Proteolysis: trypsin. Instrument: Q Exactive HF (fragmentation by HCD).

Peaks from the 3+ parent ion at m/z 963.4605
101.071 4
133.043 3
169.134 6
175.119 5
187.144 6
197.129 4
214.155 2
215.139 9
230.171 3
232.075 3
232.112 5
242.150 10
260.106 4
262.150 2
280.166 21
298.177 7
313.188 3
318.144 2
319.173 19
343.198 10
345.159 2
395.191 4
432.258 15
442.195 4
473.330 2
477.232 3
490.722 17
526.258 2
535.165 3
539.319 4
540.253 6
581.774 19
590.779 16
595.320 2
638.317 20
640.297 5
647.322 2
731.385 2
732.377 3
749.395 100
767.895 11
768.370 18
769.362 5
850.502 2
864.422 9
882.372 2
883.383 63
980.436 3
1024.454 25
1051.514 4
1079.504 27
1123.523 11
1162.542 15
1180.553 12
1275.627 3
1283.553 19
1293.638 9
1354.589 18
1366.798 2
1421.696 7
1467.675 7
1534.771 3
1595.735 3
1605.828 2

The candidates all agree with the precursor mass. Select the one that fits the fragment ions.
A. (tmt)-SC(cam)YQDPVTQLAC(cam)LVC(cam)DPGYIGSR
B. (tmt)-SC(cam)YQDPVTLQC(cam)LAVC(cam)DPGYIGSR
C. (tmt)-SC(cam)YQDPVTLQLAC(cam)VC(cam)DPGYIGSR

Candidate C. Series b and y, matched ions: 18 for A, 20 for B and 23 for C.

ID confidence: 0.99
Peak labels: 749.395: y7; 883.383: b5; 1079.504: b7; 1024.454: y9; 280.166: int. PVT-H2O; 319.173: y3; 1283.553: y11; 1354.589: y12; 1162.542: b8-H2O; 432.258: y4; 1180.553: b8; 1123.523: y10; 242.150: int. LQ; 343.198: int. TLQ; 215.139: int. TL; 864.422: y8; 1293.638: b9; 298.177: int. PVT; 1467.675: y13; 1421.696: b10; 187.144: int. TL-CO; 169.134: int. PV-CO; 175.119: y1; 640.297: b3; 232.112: int. C(cam)V-CO; 101.071: imm. Q; 539.319: int. PVTLQ; 197.129: int. PV; 1051.514: a7; 260.106: int. C(cam)V; 1275.627: b9-H2O; 133.043: imm. C(cam); 230.171: cleaved tag; 232.075: int. AC(cam); 313.188: int. QLA; 477.232: b2; 980.436: b6; 535.165: int. C(cam)VC(cam)D; 1534.771: b11; 1595.735: y14; 595.320: y5; 214.155: int. LQ-CO; 318.144: int. PGY; 345.159: int. LAC(cam); 731.385: y7-H2O; 1605.828: b12; 262.150: y2